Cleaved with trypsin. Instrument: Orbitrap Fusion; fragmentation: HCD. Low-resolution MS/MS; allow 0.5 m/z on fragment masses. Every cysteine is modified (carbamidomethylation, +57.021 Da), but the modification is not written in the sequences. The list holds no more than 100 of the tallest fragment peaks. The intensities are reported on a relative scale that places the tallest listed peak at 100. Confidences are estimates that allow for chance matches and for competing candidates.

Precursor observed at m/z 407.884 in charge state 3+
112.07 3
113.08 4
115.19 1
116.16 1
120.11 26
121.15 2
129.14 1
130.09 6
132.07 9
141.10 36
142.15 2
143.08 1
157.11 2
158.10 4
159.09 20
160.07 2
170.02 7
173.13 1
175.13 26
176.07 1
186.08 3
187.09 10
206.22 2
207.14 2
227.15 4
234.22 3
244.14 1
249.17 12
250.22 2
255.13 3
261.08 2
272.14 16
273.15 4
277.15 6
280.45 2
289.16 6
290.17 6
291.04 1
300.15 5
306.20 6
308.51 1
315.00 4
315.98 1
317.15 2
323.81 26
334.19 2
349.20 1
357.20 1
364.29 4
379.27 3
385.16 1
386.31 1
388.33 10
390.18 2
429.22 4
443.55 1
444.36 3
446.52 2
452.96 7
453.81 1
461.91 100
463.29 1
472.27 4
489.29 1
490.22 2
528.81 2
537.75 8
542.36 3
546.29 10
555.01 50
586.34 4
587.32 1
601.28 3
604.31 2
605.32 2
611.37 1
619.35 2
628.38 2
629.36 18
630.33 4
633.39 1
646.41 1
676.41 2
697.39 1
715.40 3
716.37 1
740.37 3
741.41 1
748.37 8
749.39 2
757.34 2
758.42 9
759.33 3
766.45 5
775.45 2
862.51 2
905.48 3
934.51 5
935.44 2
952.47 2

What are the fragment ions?
| m/z | ion |
|---|---|
| 175.13 | y1 |
| 187.09 | y4(3+) |
| 323.81 | y5(2+) |
| 388.33 | y6(2+) |
| 461.91 | y7(2+) |
| 555.01 | y8(2+) |
| 300.15 | b2 |
| 629.36 | y5-17 |
| 272.14 | a2 or y2-18 |
| 758.42 | b6-18 or y6-17 |
| 120.11 | immonium F |
| 159.09 | immonium W |
| 630.33 | y5-17 13C |

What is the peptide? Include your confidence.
{"LWFESLRDR": "confident, 99%"}

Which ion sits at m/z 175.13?
m/z 175.13 is assigned as y1, that is, the last residue (R), charge 1+.